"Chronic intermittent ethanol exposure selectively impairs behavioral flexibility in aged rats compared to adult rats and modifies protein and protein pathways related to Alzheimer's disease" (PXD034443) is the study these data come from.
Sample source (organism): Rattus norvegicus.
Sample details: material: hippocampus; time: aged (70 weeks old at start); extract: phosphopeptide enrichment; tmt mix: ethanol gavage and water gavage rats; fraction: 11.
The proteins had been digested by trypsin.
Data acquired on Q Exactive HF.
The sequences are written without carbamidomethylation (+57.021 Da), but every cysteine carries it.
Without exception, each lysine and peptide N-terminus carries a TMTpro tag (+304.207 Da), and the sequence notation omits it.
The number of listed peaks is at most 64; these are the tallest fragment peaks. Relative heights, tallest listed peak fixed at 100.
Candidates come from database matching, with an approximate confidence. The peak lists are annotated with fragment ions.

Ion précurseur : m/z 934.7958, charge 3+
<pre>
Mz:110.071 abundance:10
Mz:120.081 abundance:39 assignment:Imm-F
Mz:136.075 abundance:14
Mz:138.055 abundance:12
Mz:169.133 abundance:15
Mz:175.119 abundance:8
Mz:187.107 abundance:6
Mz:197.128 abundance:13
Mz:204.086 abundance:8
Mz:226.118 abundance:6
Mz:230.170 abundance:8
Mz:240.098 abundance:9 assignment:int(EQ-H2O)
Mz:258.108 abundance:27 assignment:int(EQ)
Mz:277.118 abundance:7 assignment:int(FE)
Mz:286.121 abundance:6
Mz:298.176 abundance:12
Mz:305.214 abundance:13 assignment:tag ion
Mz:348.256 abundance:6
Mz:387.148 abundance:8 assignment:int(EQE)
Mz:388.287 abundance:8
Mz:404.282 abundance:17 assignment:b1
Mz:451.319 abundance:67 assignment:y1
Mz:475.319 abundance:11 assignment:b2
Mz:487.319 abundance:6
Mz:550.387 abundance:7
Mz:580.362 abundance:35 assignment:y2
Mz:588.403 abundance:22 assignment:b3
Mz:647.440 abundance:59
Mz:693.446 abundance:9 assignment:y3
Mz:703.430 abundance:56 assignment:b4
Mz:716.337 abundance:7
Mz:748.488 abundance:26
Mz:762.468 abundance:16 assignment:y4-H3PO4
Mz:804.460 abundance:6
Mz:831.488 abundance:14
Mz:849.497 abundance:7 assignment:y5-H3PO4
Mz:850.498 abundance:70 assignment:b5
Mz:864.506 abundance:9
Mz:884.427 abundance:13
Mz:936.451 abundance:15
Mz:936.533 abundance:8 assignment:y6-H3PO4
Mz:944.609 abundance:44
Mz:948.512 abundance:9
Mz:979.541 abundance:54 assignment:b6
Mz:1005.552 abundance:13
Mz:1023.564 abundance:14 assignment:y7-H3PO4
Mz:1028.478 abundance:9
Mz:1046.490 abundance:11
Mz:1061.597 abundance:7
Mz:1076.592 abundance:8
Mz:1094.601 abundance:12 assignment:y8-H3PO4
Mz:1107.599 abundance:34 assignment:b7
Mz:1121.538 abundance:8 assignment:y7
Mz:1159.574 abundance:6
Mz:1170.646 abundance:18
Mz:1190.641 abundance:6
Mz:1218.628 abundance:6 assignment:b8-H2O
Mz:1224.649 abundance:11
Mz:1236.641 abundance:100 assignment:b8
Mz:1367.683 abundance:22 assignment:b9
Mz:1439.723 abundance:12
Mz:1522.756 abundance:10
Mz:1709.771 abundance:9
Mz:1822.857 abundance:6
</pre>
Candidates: {"VALDFEQEMATAASSSS[Phospho]LEK": 0.90, "VALDFEQEMATAASSS[Phospho]SLEK": 0.05}
The fragments leave the site open.
Formula: C105[13C]14H195N24[15N]4O44PS; Calculated mass: 2801.3691 Da; Matched intensity: 59%; Cleavages seen: 13 of 19; Observed mass: 2801.366 Da; Specificity: one end was not made by the enzyme; Order taken from the database: A10-A13, S14-S17